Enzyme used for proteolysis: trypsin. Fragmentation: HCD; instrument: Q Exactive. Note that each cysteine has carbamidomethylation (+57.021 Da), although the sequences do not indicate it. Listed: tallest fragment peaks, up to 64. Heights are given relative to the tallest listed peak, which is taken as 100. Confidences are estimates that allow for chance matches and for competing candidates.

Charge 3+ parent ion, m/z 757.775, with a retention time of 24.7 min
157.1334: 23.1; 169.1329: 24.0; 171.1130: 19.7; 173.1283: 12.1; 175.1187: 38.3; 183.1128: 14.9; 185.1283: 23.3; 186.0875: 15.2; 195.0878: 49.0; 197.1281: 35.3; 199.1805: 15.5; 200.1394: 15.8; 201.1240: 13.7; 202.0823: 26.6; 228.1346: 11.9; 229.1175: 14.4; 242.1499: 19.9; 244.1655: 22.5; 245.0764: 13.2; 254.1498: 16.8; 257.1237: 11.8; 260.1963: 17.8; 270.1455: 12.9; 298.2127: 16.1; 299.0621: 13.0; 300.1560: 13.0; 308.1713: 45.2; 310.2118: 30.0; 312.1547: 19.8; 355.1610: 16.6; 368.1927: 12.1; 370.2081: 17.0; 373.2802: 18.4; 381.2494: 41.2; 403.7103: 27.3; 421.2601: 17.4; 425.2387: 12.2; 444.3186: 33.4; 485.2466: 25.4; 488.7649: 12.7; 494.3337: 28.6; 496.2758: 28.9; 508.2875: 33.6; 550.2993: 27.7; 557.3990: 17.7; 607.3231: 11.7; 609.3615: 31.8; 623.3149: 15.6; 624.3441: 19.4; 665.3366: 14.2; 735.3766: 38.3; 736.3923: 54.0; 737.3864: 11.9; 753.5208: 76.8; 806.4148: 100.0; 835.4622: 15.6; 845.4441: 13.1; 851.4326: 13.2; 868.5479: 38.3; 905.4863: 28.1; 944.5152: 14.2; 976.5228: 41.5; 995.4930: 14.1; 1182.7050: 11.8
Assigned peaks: 260.20 y2; 373.28 y3; 444.32 y4; 557.40 y5; 753.52 y7; 868.55 y8; 1182.71 y11; 195.09 b2; 308.17 b3; 421.26 b4; 550.30 b5; 607.32 b6; 735.38 b7; 368.19 b7²⁺; 806.41 b8; 403.71 b8²⁺; 905.49 b9; 976.52 b10; 488.76 b10²⁺; 157.13 int. AL-CO; 169.13 int. PV-CO; 171.11 int. AV; 173.13 int. LS-CO; 183.11 int. LS-H2O; 185.13 int. AL; 186.09 int. GQ; 197.13 int. PV; 200.14 int. NI-CO; 201.12 int. LS; 202.08 int. SN; 228.13 int. NI; 229.12 int. ID; 242.15 int. AVA; 257.12 int. GQA; 298.21 int. IAL; 300.16 int. LEG; 310.21 int. PVI; 312.15 int. DPV; 370.21 int. QAVA; 381.25 int. PVIA; 425.24 int. IDPV; 494.33 int. PVIAL
Assignment: GHILEGQAVALSNIDPVIALIK - 99%
Mods: none | Formula: C103H175N27O30 | Explained intensity: 71% | Bonds covered: 16 of 21 | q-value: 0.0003